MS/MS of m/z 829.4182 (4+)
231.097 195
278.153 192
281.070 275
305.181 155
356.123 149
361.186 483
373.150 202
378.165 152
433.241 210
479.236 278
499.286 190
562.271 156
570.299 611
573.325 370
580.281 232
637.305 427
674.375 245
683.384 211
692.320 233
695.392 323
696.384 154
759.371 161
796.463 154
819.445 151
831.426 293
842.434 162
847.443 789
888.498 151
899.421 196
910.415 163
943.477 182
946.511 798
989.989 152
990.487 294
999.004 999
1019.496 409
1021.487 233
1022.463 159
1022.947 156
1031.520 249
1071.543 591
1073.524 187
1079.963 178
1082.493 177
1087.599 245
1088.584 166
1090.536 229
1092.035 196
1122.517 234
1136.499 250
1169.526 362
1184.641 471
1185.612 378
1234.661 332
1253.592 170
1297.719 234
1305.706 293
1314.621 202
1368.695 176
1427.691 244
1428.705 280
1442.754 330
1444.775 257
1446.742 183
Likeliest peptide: VNHQTGPIVWGEPGTNGQHAFYQLIHQGTK (secure, 99%)
Error: +1.7 ppm
Peaks accounted for: 999.004 y18^2, 946.511 b9, 847.443 b8, 570.299 y5, 637.305 b6, 1234.661 y10, 1442.754 y12, 990.487 y18-NH3^2, 1305.706 y11, 479.236 b4, 1087.599 y9, 580.281 b5, 683.384 y6, 433.241 y4, 373.150 int(WGE), 1092.035 y20^2, 562.271 b5-H2O, 305.181 y3, 796.463 y7, 989.989 y18-H2O^2, 819.445 a8

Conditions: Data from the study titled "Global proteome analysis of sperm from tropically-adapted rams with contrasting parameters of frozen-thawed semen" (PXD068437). In terms of species, the sample is from Ovis aries. Sample conditions: strain: hair sheep. Proteolytic enzyme: trypsin. Instrument used: Q Exactive Plus.